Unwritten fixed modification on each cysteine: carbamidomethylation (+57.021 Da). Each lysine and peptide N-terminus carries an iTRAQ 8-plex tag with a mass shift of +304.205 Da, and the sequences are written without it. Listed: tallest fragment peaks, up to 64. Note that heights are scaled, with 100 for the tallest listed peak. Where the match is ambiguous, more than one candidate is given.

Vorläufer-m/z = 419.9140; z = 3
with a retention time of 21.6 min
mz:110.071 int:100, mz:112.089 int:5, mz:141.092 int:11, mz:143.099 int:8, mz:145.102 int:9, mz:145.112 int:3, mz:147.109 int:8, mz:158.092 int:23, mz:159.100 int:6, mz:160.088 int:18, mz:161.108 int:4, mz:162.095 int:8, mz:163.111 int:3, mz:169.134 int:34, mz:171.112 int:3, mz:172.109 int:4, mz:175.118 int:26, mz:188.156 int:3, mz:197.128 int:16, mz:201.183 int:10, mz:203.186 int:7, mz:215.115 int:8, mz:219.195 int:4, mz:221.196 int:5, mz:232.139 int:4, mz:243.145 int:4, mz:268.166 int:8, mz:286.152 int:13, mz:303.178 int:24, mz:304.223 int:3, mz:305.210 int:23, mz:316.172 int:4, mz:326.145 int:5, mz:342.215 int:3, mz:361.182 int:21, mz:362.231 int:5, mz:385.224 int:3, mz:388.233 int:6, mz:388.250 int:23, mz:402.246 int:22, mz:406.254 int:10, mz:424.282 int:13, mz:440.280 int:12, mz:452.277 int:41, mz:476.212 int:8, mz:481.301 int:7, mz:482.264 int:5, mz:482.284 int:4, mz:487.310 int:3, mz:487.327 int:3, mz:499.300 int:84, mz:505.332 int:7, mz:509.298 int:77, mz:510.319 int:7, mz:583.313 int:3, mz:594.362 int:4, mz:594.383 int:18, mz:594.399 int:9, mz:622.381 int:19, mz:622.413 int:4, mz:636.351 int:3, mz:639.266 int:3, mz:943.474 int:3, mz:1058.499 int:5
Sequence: FGIHPVAGR [very high]
Modifications: only the fixed ones | Molecular formula: C51[13C]7H92N17[15N]O13 | Precursor error: -7.5 ppm | Cleavages seen: 8 of 8 | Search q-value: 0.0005 | Protein match: NAD(P) transhydrogenase, mitochondrial (Nnt, Q61941) | Position in protein: 960-968 | Species: Mus musculus | Neutral mass: 1256.720 Da | Order taken from the database: none
Identified fragments:
110.071: immonium H
158.092: y1-17
169.134: int PV-28
171.112: int GI
175.118: y1
197.128: int PV
215.115: y2-17
232.139: y2
268.166: int PVA
286.152: y3-17
303.178: y3
305.210: cleaved tag
385.224: y4-17
402.246: y4
424.282: a1
452.277: b1
481.301: a2
482.264: y5-17
499.300: y5
509.298: b2
594.399: a3
622.381: b3
636.351: y6

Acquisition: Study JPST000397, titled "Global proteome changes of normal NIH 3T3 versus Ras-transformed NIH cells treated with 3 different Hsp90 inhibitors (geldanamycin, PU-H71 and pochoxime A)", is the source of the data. Species: Mus musculus. Recorded for this sample: material: cultured fibroblast cells; time: 24 h treatment; medium: DMEM with 10% fetal bovine serum; mixed in run: normal NIH-3T3 and Ras-transformed NIH-3T3 cells treated with vehicle (DMSO), geldanamycin, PU-H71 or pochoxime A. The proteins had been digested by trypsin. Measured on TripleTOF 5600.